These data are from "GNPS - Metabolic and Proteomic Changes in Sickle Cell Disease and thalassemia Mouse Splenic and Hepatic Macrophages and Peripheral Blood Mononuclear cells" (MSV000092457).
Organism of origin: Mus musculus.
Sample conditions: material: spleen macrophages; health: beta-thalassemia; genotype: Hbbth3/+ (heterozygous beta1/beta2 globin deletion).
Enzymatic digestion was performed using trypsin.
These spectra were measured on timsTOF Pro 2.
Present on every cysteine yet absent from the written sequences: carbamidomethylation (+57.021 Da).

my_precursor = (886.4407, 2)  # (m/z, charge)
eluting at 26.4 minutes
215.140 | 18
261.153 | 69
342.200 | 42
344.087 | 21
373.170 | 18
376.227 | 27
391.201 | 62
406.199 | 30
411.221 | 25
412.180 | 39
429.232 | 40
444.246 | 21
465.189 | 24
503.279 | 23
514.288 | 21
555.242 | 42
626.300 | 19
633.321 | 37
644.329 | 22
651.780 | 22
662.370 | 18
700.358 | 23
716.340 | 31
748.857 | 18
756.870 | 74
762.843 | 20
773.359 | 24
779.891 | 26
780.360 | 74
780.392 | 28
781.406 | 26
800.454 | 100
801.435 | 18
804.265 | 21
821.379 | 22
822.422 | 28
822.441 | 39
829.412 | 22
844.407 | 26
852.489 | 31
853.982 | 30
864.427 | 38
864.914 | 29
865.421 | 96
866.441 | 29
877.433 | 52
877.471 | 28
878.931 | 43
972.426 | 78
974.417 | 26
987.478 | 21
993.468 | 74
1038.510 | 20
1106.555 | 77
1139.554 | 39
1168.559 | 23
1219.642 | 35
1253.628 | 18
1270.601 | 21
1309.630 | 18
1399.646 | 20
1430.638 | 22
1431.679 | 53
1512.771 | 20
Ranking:
- LVESGFTTDPVTIENK plus a sodium ion in place of a proton (+21.982 Da), site not determined: 90%
From protein: Immunoglobulin heavy constant mu (Ighm, P01872); Position in protein: 155-170; Organism: Mus musculus; Precursor neutral mass: 1770.867 Da
Peak labels:
215.140 | 18 (none)
261.153 | 69 (y2)
342.200 | 42 (b3)
344.087 | 21 (none)
373.170 | 18 (y3-NH3)
376.227 | 27 (none)
391.201 | 62 (none)
406.199 | 30 (none)
411.221 | 25 (b4-H2O)
412.180 | 39 (none)
429.232 | 40 (b4)
444.246 | 21 (none)
465.189 | 24 (none)
503.279 | 23 (y4)
514.288 | 21 (none)
555.242 | 42 (none)
626.300 | 19 (none)
633.321 | 37 (b6)
644.329 | 22 (none)
651.780 | 22 (none)
662.370 | 18 (none)
700.358 | 23 (none)
716.340 | 31 (none)
748.857 | 18 (none)
756.870 | 74 (none)
762.843 | 20 (none)
773.359 | 24 (none)
779.891 | 26 (none)
780.360 | 74 (y14++)
780.392 | 28 (none)
781.406 | 26 (none)
800.454 | 100 (y7)
801.435 | 18 (none)
804.265 | 21 (none)
821.379 | 22 (y15-NH3++)
822.422 | 28 (none)
822.441 | 39 (none)
829.412 | 22 (none)
844.407 | 26 (none)
852.489 | 31 (none)
853.982 | 30 (none)
864.427 | 38 (none)
864.914 | 29 (none)
865.421 | 96 (none)
866.441 | 29 (none)
877.433 | 52 (precursor-H2O++)
877.471 | 28 (none)
878.931 | 43 (none)
972.426 | 78 (b9)
974.417 | 26 (none)
987.478 | 21 (none)
993.468 | 74 (none)
1038.510 | 20 (y9)
1106.555 | 77 (none)
1139.554 | 39 (y10)
1168.559 | 23 (b11)
1219.642 | 35 (none)
1253.628 | 18 (none)
1270.601 | 21 (none)
1309.630 | 18 (none)
1399.646 | 20 (none)
1430.638 | 22 (none)
1431.679 | 53 (none)
1512.771 | 20 (none)